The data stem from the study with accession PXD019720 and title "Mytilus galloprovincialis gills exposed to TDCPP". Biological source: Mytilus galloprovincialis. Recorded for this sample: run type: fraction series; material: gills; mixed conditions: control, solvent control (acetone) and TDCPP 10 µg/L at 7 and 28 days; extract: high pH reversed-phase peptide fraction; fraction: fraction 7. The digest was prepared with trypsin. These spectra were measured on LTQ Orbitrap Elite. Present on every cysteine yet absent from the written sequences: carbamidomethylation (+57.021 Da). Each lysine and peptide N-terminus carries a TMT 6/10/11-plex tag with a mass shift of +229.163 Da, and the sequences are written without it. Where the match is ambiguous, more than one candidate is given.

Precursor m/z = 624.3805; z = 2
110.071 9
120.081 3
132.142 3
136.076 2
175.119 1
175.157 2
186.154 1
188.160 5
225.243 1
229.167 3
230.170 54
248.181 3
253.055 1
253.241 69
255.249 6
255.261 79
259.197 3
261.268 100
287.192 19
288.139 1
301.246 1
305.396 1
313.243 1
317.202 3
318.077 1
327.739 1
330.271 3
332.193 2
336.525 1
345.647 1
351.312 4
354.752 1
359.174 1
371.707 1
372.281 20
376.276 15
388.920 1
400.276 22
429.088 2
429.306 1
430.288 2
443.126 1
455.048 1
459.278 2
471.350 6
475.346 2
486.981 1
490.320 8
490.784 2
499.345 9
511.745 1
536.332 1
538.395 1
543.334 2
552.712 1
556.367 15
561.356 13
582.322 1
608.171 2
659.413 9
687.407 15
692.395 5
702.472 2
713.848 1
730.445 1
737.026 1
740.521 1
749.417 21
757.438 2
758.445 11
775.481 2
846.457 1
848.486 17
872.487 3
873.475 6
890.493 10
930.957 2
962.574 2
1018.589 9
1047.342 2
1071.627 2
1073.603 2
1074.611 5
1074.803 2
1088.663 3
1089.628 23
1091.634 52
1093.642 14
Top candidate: GIVGMANK [near certain]
Elemental formula: C49[13C]8H100N12[15N]2O14S
Calculated mass: 1246.7473 Da
Intensity explained: 36%
Observed mass: 1246.746 Da
Order taken from the database: none
What each peak is: 230.170 [intact tag], 400.276 [b_2], 749.417 [y_5], 372.281 [a_2], 287.192 [b_1], 848.486 [y_6], 556.367 [b_4], 687.407 [b_5], 376.276 [y_1], 561.356 [y_3], 758.445 [b_6], 499.345 [b_3], 659.413 [a_5], 490.320 [y_2], 471.350 [a_3], 692.395 [y_4], 259.197 [a_1], 872.487 [b_7], 730.445 [a_6], 359.174 [internal-VGMA], 288.139 [internal-VGM]